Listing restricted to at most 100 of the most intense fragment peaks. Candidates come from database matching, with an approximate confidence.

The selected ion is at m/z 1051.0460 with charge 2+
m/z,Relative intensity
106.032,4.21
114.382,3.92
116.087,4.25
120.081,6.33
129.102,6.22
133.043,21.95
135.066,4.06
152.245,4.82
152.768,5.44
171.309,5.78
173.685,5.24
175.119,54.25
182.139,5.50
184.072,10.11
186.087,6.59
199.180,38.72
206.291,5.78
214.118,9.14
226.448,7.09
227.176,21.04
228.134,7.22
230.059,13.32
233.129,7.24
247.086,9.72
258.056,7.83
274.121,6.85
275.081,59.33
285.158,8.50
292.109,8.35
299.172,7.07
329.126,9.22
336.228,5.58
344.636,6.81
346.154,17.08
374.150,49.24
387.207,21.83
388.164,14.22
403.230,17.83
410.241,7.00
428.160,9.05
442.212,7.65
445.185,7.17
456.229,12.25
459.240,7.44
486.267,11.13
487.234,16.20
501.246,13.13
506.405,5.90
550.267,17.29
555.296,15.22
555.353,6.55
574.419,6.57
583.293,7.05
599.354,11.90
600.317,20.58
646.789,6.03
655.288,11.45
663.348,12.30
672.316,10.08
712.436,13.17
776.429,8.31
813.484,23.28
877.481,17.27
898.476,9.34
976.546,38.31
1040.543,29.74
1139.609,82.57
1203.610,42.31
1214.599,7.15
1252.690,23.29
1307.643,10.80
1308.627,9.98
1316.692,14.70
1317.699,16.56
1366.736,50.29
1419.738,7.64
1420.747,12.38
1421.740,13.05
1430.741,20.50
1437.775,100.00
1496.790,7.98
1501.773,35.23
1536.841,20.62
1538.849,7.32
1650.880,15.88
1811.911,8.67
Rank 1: LIC[+57.0215]NVANLYYTLLM[+15.9949]LDR - secure
Modifications: carbamidomethylation on C3 and oxidation on M14 | Chemical formula: C94H153N23O27S2 | Mass error: +1.3 ppm | Cleavages seen: 14 of 16 | Order taken from the database: L15-D16
Peak annotations: y1 at 175.119; y3 at 403.230; y4 at 550.267; y5 at 663.348; y6 at 776.429; y7 at 877.481; y8 at 1040.543; y9 at 1203.610; y10 at 1316.692; y11 at 1430.741; y12 at 1501.773; b2 at 227.176; b3 at 387.207; b4 at 501.246; b5 at 600.317; b8 at 898.476; y4-CH4SO at 486.267; y5-CH4SO at 599.354; y6-CH4SO at 712.436; y7-CH4SO at 813.484; y8-CH4SO at 976.546; y9-CH4SO at 1139.609; y10-CH4SO at 1252.690; y11-CH4SO at 1366.736; y12-CH4SO at 1437.775; y13-CH4SO at 1536.841; y14-CH4SO at 1650.880; b5-NH3 at 583.293; b11-H2O at 1307.643; b11-NH3 at 1308.627; b12-H2O at 1420.747; a2 at 199.180; int. NVA at 285.158; int. ANL at 299.172; int. C[+57.0215]NV at 374.150; int. IC[+57.0215]N at 388.164; int. C[+57.0215]NVA at 445.185; int. IC[+57.0215]NV at 487.234; imm C(cam) at 133.043; y10 isotope at 1317.699; b12-H2O isotope at 1421.740

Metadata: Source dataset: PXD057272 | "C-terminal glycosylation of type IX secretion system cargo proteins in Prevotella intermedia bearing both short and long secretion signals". Source organism: Prevotella intermedia ATCC 25611 = DSM 20706. Sample details: strain: ATCC 25611; medium: brain-heart infusion and tryptic soy broth with hemin, vitamin K and cysteine; time: 24 h growth. Proteolytic enzyme: trypsin. MS/MS acquired on Orbitrap Fusion Lumos.